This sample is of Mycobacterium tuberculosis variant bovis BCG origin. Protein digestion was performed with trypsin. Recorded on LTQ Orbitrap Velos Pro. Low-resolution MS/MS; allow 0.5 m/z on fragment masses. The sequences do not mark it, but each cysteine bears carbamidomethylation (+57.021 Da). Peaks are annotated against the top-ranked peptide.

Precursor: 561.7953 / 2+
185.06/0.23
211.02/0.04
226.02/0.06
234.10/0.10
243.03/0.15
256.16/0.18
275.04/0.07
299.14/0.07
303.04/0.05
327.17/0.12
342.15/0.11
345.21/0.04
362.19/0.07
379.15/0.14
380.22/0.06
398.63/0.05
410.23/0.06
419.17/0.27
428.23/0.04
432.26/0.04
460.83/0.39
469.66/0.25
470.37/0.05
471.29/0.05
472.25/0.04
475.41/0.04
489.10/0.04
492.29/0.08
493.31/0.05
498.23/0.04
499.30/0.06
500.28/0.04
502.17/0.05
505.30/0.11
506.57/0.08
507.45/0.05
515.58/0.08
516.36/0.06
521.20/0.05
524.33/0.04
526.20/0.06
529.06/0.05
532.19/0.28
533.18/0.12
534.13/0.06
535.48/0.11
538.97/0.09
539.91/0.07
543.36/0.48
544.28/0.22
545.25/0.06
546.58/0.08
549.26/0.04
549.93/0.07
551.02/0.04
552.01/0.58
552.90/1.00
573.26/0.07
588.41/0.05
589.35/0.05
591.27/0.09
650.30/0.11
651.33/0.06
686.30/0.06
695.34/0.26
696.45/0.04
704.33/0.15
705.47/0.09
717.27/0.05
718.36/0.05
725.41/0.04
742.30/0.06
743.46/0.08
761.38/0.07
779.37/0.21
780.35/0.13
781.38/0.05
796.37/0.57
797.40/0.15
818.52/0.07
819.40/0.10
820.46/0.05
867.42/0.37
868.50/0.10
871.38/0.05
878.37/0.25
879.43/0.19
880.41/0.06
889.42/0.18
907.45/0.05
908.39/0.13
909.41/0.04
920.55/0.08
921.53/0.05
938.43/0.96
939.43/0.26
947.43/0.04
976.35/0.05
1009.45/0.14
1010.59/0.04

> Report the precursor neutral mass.
1121.576 Da = 2 × (m/z − 1.00728).

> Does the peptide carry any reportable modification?
Reportable modification: yes; dioxidation on M6.

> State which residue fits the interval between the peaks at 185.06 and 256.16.
The gap amounts to 71.10; the matching residue is alanine (A) at residue mass 71.04.

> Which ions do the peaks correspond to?
234.10 y2; 362.19 y3; 419.17 y4; 532.19 y5; 695.34 y6; 796.37 y7; 867.42 y8; 938.43 y9; 469.66 y9++; 1009.45 y10; 505.30 y10++; 185.06 b2; 256.16 b3; 327.17 b4; 428.23 b5; 591.27 b6; 704.33 b7; 761.38 b8; 889.42 b9; 779.37 y7-NH3; 460.83 y9-H2O++; 410.23 b5-H2O; 573.26 b6-H2O; 686.30 b7-H2O; 871.38 b9-H2O; 299.14 a4; 552.90 precursor-H2O++; 533.18 y5 isotope; 696.45 y6 isotope; 780.35 y7-NH3 isotope; 797.40 y7 isotope; 868.50 y8 isotope; 939.43 y9 isotope; 1010.59 y10 isotope

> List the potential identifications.
1) IAAATM[Dioxidation]LGQSK (prob. 90%)

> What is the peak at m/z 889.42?
m/z: 889.42 | Ion: b9 | Description: the first 9 residues (IAAATMLGQ), charge 1+

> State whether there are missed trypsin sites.
Zero.